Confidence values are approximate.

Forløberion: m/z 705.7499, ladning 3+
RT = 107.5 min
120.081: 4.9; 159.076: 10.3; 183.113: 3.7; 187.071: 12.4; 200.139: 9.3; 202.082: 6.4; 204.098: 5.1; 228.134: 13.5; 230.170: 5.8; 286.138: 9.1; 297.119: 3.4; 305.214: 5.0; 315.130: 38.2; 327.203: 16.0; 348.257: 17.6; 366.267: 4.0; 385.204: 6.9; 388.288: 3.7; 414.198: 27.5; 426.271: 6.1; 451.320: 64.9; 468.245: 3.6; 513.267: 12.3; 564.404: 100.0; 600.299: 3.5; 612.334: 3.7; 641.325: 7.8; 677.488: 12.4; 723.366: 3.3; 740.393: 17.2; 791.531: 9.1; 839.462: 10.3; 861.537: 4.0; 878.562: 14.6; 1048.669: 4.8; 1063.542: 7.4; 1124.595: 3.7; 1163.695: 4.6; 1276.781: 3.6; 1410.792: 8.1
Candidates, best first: {"DAQVVQVVLDGLSNILK(+304.21)": "99%"}
Mass error: +0.3 ppm
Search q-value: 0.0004
Source protein: Karyopherin subunit alpha 4 (Kpna4, F7FQB8)
Taxon: Rattus norvegicus
Neutral mass: 2114.228 Da
What each peak is:
y2	564.404
y1	451.320
b3	315.130
b4	414.198
b7	740.393
internal QVV	327.203
y5	878.562
internal QV	228.134
b2	187.071
y3	677.488
b5	513.267
b8	839.462
a2	159.076
internal QV-28	200.139
y4	791.531
internal LDG	286.138
b6	641.325
internal SN	202.082
internal VVQV	426.271
intact tag	305.214
y7	1048.669
y8	1163.695
y5-17	861.537
b11	1124.595
y9	1276.781
b3-18	297.119
b7-17	723.366

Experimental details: Species of origin: Rattus norvegicus. Sample details: material: hippocampus; time: young adult (8 weeks old at start); tmt mix: ethanol gavage and water gavage rats; fraction: 15. Protease: trypsin. The instrument in this experiment was Q Exactive HF.